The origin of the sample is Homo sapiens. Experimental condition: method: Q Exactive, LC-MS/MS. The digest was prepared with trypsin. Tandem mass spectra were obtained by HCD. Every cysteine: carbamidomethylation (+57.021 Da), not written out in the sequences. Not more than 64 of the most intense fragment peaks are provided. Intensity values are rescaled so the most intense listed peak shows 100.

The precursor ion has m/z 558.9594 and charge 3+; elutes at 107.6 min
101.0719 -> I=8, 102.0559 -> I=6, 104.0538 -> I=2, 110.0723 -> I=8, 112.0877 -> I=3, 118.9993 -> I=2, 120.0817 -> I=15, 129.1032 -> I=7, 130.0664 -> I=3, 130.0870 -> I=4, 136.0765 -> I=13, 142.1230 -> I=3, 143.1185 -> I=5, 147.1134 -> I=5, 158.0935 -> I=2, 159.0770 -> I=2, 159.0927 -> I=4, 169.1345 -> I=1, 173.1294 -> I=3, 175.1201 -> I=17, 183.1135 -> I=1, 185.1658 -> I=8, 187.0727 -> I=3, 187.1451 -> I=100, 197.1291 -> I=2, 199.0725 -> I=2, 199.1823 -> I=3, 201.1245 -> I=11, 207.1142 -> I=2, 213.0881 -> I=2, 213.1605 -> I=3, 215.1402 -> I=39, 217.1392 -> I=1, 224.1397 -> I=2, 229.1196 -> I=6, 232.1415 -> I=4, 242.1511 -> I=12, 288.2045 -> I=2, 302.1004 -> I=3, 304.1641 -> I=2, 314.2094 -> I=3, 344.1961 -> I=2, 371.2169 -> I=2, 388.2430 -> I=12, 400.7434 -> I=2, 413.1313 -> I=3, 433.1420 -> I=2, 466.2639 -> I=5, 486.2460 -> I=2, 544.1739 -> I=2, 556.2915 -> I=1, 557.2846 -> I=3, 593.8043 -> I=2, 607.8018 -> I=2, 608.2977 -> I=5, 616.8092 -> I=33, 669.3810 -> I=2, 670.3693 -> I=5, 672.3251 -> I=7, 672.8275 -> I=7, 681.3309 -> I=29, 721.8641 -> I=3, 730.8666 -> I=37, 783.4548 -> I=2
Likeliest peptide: TLVEN[+0.9840]GEMILADGRR
ID confidence: very high, 99%
Not ruled out: none close
Mods: deamidation on N5 | Elemental formula: C69H119N21O25S | Calculated mass: 1673.8407 Da | Precursor error: +9.4 ppm | Intensity explained: 75% | Bonds covered: 7 of 14 | Order not shown by the fragments: T1-L2, N5-E7, I9-D12, G13-R14
Annotation:
102.06  imm. E
104.05  imm. M
112.09  imm. R-NH3
158.09  y(1)-NH3
159.08  int(GE-CO)
175.12  y(1)
185.17  int(LV-CO)
187.07  int(GE)
187.15  a(2)
197.13  b(2)-H2O
201.12  int(VE-CO)
213.16  int(LV)
215.14  b(2)
229.12  int(VE)
302.10  int(EN[+0.9840]G)
314.21  b(3)
371.22  y(3)-NH3
388.24  y(3)
400.74  y(7)(2+)
433.14  int(N[+0.9840]GEM)
466.26  y(8)(2+)
486.25  y(4)-NH3
557.28  y(5)-NH3
607.80  y(11)-H2O(2+)
608.30  y(11)-NH3(2+)
616.81  y(11)(2+)
669.38  y(6)-H2O
670.37  y(6)-NH3
672.33  y(12)-H2O(2+)
672.83  y(12)-H2O(2+) M+1
681.33  y(12)(2+)
721.86  y(13)-H2O(2+)
730.87  y(13)(2+)
783.45  y(7)-NH3